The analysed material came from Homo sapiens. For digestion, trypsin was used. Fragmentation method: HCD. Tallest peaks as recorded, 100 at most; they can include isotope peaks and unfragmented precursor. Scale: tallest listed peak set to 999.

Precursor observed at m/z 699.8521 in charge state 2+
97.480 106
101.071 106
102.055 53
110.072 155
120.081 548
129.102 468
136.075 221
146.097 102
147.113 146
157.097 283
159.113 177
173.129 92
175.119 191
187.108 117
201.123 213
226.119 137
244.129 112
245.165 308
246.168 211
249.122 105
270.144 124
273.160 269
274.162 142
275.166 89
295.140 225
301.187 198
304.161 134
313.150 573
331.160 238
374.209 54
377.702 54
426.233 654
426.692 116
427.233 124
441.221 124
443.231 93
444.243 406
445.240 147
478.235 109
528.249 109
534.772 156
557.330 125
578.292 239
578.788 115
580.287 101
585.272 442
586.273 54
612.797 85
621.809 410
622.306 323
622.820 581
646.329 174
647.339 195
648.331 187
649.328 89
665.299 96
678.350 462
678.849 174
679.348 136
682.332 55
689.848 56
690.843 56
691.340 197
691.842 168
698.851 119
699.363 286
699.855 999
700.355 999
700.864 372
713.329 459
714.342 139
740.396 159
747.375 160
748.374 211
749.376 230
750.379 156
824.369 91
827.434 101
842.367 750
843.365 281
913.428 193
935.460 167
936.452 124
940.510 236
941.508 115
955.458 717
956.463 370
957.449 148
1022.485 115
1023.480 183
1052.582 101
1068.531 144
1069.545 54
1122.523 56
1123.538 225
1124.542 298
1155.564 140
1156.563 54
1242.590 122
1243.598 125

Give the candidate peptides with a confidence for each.
[+43.0058]-LSSLLEQGSHER - almost certain

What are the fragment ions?
699.855  precursor^2
700.355  precursor^2 13C
842.367  y(7)
955.458  y(8)
426.233  b(4)-H2O
313.150  b(3)-H2O
129.102  a(1)
713.329  y(6)
585.272  y(5)
621.809  y(11)^2
444.243  b(4)
956.463  y(8) 13C
622.306  y(11)^2 13C
157.097  b(1)
843.365  y(7) 13C
578.292  y(10)^2
331.160  b(3)
201.123  internal SL
691.340  precursor-NH3^2
175.119  y(1)
691.842  precursor-NH3^2 13C
534.772  y(9)^2
110.072  imm. H
1068.531  y(9)
1155.564  y(10)
226.119  b(2)-H2O
304.161  y(2)
557.330  b(5)
1243.598  y(11) 13C
427.233  b(4)-H2O 13C
441.221  y(3)
1242.590  y(11)
244.129  b(2)
528.249  y(4)
478.235  y(8)^2
101.071  imm. Q
173.129  internal SL-CO
824.369  y(7)-H2O
612.797  b(11)^2
690.843  precursor-H2O^2
586.273  y(5) 13C
1156.563  y(10) 13C
102.055  imm. E

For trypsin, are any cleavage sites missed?
No site was missed.